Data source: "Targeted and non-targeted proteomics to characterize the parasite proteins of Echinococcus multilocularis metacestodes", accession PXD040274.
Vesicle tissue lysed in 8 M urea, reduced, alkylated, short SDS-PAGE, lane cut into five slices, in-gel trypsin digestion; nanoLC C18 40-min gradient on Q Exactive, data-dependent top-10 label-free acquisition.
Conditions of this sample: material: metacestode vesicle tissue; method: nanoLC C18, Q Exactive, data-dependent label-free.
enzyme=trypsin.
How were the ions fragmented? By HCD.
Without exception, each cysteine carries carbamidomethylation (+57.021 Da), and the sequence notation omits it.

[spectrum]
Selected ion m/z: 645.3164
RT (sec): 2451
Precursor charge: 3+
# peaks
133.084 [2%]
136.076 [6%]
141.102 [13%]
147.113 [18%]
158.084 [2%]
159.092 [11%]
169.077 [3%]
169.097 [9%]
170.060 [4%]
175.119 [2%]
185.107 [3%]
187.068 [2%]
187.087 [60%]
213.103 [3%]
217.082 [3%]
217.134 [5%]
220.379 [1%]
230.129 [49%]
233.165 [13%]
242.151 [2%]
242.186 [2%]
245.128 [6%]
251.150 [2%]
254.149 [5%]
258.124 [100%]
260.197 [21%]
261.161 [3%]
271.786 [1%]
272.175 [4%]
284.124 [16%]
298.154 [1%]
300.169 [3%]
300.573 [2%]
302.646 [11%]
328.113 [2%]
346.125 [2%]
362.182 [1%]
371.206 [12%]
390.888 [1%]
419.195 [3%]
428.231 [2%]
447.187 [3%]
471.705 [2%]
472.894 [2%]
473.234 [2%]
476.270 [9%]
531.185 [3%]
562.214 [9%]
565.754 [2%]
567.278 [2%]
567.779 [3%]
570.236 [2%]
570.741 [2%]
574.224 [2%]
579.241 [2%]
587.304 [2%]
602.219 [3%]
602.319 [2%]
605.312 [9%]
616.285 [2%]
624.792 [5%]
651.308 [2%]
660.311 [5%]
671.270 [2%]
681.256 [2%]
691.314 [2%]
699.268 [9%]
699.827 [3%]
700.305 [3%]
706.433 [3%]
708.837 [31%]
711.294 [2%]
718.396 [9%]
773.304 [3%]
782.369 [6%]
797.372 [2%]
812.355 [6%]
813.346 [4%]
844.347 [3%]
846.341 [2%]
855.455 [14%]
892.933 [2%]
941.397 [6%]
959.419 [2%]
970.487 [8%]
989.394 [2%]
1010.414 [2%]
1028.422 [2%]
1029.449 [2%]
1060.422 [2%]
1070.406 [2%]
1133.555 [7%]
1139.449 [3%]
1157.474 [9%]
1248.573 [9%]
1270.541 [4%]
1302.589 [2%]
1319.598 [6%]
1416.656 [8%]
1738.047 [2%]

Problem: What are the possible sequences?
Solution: AWLFPADYDHIESELK [near certain, 99%]

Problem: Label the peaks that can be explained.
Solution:
ion	m/z
imm(Y)	136.076
int(PA-CO)	141.102
y1	147.113
imm(W)	159.092
int(PA)	169.097
int(ES)	217.082
int(FP-CO)	217.134
a2	230.129
int(LF-CO)	233.165
y2-H2O	242.186
int(FP)	245.128
int(HI)	251.150
b2	258.124
y2	260.197
int(LF)	261.161
int(WL-CO)	272.175
int(PAD)	284.124
int(WL)	300.169
int(ESE-H2O)	328.113
int(ESE)	346.125
b3	371.206
y7^2	428.231
int(PADY)	447.187
y4	476.270
int(DYDH)	531.185
int(PADYD)	562.214
y9^2	567.278
y9^2 13C	567.779
y5-H2O	587.304
y5	605.312
y10^2	624.792
y11-H2O^2	651.308
y11^2	660.311
int(PADYDH)	699.268
y12-H2O^2	699.827
y12^2	708.837
y6	718.396
y13^2	782.369
y7	855.455
y8	970.487
y9	1133.555
y10	1248.573
y11-NH3	1302.589
y11	1319.598
y12	1416.656

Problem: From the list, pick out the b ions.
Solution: b2 and b3.

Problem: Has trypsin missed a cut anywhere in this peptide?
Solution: There are none.